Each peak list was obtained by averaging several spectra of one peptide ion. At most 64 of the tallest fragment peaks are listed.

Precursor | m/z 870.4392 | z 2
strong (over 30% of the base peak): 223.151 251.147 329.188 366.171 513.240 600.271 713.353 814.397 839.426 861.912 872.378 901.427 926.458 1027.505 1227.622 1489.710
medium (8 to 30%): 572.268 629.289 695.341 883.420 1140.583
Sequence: HIDFSLTSPLGGGEPGR
P(correct): 0.99
Mods: none
Ions assigned: 329.188: y3; 572.268: y6; 629.289: y7; 839.426: y9; 926.458: y10; 1027.505: y11; 1140.583: y12; 1227.622: y13; 1489.710: y15; 251.147: b2; 366.171: b3; 513.240: b4; 600.271: b5; 713.353: b6; 814.397: b7; 901.427: b8; 695.341: b6-H2O; 883.420: b8-H2O; 223.151: a2; 861.912: p-NH3^2+

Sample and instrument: Sample source (organism): Zea mays. Precursor fragmentation: CID.